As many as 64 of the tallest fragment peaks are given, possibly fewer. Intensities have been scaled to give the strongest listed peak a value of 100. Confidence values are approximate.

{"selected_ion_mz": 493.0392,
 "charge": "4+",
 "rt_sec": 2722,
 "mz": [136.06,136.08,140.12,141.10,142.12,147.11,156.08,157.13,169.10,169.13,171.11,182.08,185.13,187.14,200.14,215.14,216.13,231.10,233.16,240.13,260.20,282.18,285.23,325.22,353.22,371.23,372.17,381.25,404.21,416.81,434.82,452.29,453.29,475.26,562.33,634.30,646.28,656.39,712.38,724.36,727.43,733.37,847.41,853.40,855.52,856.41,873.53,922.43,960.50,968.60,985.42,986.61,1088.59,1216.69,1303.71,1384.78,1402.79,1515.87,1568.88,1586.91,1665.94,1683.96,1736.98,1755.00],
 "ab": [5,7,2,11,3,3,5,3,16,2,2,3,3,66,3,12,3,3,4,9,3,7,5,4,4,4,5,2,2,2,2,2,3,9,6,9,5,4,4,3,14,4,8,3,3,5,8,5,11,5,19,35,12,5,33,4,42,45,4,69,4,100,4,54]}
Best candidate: TIAPALVSKKLNVTEQEK
Assignment confidence: high
Modifications: none
Share of listed intensity explained: 74%
Source protein: Alpha-enolase (ENO1, P06733)
Residues: 72-89
Observed mass: 1968.128 Da
Order not shown by the fragments: T1-I2, T14-E15, Q16-E17
Assigned peaks:
141.10 int AP-CO
147.11 y1
157.13 int IA-CO
169.10 int AP
185.13 int IA
187.14 a2
215.14 b2
216.13 int SK
231.10 int TE
240.13 int APA
282.18 int IAP
353.22 int IAPA
371.23 int ALVS
381.25 int PALV
404.21 y3
634.30 y5
733.37 y6
847.41 y7
960.50 y8
1088.59 y9
1216.69 y10
1303.71 y11
1384.78 y12-H2O
1402.79 y12
1515.87 y13
1568.88 y14-H2O
1586.91 y14
1665.94 y15-H2O
1683.96 y15
1736.98 y16-H2O
1755.00 y16

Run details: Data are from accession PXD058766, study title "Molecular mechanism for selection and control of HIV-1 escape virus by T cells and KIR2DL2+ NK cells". Organisms in this study: Homo sapiens and Human immunodeficiency virus 1. Sample conditions: strain: CD4.221-C*12:02; material: B lymphoblastoid cells; treatment: HIV-1 NL4-3 infection; genotype: virus wild type; time: 3 days post infection; extract: HLA class I peptides (W6/32 immunoprecipitation); fraction: odd fraction pool. These are peptides measured without any protease digest. MS/MS acquired on Q Exactive HF.